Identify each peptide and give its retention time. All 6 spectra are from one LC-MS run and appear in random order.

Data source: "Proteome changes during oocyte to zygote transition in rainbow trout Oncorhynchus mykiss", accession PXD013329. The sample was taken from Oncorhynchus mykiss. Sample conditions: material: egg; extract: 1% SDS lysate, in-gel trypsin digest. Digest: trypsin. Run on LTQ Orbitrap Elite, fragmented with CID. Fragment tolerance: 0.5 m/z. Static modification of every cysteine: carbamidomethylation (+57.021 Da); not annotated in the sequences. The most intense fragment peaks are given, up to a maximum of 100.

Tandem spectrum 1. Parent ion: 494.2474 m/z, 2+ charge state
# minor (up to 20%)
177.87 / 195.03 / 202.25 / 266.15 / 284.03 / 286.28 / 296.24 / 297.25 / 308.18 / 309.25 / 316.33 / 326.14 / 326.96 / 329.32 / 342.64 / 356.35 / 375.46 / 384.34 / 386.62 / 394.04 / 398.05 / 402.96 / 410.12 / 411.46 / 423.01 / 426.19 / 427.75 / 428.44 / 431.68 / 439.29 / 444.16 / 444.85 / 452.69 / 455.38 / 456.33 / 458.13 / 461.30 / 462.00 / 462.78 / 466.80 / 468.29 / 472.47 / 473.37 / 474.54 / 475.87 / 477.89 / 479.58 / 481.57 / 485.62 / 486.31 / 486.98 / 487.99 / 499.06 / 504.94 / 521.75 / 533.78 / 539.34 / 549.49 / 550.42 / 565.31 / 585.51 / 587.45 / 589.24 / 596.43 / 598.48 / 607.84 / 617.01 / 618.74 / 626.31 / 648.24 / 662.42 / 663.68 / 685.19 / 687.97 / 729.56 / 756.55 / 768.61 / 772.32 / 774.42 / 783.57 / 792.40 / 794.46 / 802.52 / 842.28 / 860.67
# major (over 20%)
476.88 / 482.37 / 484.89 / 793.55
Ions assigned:
ion	m/z
y5	549.49
y6	662.42
y7	793.55
b2	195.03
b3	326.14
b4	439.29
b3-H2O	308.18
parent-H2O++	485.62
y5 isotope	550.42
y7 isotope	794.46
Likeliest peptide: GHMLGIM[+15.9949]GR
Reliability: 0.95
RT: 36.1 min

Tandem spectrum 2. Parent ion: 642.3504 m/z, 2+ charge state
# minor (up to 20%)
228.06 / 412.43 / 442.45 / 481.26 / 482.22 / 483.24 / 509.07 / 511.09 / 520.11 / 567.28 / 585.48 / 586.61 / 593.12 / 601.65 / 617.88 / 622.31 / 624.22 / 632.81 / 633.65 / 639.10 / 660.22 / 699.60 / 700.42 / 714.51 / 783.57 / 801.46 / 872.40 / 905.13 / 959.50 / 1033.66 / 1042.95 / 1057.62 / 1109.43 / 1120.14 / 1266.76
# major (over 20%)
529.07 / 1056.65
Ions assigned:
ion	m/z
y5	585.48
y6	714.51
y7	801.46
y8	872.40
y9	959.50
y10	1056.65
y10++	529.07
y11++	593.12
b2	228.06
b5	483.24
b7	699.60
y5-H2O	567.28
parent-H2O++	633.65
y5 isotope	586.61
b7 isotope	700.42
y10 isotope	1057.62
Likeliest peptide: VKPSASEPAIER
Reliability: 0.99
RT: 32.4 min

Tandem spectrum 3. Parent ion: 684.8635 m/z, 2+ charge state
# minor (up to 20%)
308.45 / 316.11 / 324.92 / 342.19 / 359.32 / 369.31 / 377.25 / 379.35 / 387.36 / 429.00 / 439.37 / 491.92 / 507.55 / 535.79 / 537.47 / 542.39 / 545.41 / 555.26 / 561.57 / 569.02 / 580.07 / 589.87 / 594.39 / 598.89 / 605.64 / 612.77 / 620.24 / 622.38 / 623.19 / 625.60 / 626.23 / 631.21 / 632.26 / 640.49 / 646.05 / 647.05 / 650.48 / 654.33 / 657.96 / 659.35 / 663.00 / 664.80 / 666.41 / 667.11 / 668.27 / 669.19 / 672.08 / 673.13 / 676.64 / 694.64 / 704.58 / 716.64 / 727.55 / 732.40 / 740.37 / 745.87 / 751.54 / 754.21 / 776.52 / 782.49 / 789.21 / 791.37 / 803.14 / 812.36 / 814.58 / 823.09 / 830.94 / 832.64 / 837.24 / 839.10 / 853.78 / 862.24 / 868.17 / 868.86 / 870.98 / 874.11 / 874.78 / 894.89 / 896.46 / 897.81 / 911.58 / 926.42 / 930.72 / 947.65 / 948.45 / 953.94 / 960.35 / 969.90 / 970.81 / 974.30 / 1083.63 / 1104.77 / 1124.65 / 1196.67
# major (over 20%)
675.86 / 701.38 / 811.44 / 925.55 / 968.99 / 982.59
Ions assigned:
ion	m/z
y6	701.38
y7	814.58
y9	982.59
y9++	491.92
y10	1083.63
y10++	542.39
y11	1196.67
y11++	598.89
b4	387.36
b4-H2O	369.31
b6-H2O	537.47
b7-H2O	650.48
a4	359.32
parent-H2O++	675.86
Likeliest peptide: ATLTPALPETFHA
Reliability: 0.99
RT: 54.7 min

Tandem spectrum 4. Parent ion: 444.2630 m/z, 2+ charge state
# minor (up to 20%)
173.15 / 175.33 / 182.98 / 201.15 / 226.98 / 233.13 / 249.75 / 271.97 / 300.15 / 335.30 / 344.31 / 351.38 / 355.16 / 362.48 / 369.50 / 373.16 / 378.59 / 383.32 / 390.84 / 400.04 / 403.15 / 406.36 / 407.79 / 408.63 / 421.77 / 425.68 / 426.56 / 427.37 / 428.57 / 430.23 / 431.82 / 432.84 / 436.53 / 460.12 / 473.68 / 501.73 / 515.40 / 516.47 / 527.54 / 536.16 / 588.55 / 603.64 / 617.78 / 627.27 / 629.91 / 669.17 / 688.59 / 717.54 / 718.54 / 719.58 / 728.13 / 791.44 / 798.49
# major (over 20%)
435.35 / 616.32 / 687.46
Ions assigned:
ion	m/z
y5	515.40
y6	616.32
y7	687.46
y7++	344.31
b2	201.15
b4	373.16
b5	460.12
b6	588.55
b4-H2O	355.16
a2	173.15
parent-H2O++	435.35
y5 isotope	516.47
y7 isotope	688.59
Likeliest peptide: SLATSKPLA
Reliability: 0.99
RT: 36.3 min

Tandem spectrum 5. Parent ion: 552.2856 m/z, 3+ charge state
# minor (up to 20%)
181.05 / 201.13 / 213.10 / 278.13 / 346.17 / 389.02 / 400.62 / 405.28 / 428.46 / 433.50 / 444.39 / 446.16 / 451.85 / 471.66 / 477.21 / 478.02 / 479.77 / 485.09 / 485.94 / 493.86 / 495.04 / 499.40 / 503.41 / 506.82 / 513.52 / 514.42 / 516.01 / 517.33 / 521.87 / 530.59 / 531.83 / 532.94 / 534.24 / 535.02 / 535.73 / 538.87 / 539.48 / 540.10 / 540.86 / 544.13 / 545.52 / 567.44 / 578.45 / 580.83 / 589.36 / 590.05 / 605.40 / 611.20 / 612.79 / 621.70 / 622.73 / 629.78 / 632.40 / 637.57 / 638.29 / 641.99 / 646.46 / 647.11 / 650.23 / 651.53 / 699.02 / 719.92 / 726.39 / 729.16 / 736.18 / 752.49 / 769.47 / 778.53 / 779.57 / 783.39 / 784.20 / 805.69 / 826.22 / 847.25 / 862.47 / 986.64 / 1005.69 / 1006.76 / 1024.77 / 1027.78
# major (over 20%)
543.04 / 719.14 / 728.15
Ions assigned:
ion	m/z
y5	543.04
y7++	405.28
y9++	503.41
y10++	538.87
y11++	589.36
y12++	646.46
y13++	728.15
y14++	778.53
b2	201.13
b4	478.02
y13-H2O+++	479.77
y13-H2O++ or y13-NH3++	719.14
y5 isotope	544.13
Likeliest peptide: VTYNTAPVHEDAPLK
Reliability: 0.99
RT: 40.2 min

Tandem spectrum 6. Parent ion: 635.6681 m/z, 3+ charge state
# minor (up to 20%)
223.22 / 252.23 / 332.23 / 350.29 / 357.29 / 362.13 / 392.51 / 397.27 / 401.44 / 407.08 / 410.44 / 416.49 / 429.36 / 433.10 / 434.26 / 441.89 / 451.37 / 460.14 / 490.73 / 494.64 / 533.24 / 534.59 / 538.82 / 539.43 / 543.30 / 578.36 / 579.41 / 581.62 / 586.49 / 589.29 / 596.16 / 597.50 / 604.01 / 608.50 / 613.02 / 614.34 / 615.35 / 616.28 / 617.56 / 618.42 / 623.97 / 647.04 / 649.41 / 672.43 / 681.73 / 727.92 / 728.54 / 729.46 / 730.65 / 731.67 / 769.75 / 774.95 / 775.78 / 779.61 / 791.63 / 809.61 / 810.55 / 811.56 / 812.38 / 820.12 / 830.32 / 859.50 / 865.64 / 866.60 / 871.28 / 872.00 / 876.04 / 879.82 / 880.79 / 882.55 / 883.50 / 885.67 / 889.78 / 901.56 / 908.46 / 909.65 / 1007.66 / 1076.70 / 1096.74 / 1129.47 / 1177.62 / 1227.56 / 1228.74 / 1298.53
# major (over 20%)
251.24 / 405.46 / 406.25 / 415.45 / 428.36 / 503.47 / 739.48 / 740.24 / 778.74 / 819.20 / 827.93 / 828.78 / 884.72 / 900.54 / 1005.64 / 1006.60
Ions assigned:
ion	m/z
y3	357.29
y4	428.36
y6	672.43
y7	809.61
y7++	405.46
y9	1005.64
y9++	503.47
y10	1076.70
y11	1177.62
y13++	727.92
y14++	778.74
y15++	827.93
y16++	884.72
b2	251.24
b3	350.29
b4	451.37
b5	614.34
b7++	415.45
b8	900.54
b10	1096.74
b11++	617.56
b13++	739.48
b14++	774.95
y15-H2O++	819.20
b3-H2O	332.23
b7-H2O	811.56
b8-H2O	882.55
b8-H2O++	441.89
b13-H2O++	730.65
a2	223.22
y4 isotope	429.36
y7 isotope	810.55
b7-H2O isotope	812.38
b8 isotope	901.56
y9 isotope	1006.60
Likeliest peptide: HLVTYNTAPVHEDAPLK
Reliability: 0.99
RT: 41.1 min